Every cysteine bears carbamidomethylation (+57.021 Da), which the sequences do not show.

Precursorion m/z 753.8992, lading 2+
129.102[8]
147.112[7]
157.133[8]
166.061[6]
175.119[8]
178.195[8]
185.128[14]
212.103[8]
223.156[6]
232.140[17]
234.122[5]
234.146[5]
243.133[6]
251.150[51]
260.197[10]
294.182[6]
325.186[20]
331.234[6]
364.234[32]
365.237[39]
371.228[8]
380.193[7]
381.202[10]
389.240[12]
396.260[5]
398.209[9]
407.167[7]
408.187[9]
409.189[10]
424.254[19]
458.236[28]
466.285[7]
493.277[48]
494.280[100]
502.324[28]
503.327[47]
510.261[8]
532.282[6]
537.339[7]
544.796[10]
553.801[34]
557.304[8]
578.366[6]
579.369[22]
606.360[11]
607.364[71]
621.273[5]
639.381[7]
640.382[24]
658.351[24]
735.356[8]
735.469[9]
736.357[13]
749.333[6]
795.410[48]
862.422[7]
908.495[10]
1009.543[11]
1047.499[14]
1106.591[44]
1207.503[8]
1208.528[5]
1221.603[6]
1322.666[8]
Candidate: IATDPTIHTVPEGR
Assignment confidence: confident, 99%
PTMs: none | Monoisotopic mass: 1505.7838 Da | Source protein: Alpha-1,2-mannosyltransferase ALG9 (ALG9, Q9H6U8) | Protein positions: 449-462 | Species: Homo sapiens | Observed mass: 1505.784 Da
Annotated peaks: 175.119 = y1; 232.140 = y2; 458.236 = y4; 557.304 = y5; 658.351 = y6; 795.410 = y7; 398.209 = y7++; 908.495 = y8; 1009.543 = y9; 1106.591 = y10; 553.801 = y10++; 1322.666 = y12; 185.128 = b2; 544.796 = y10-H2O++; 157.133 = a2

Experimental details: The sample material stems from Homo sapiens. Experimental condition: material: retinal pigment epithelium, organelle-enriched fraction; clinical group: early AMD (Minnesota Grading System stage 2). The digest was prepared with trypsin. The experiment used Orbitrap Fusion Lumos as its mass spectrometer.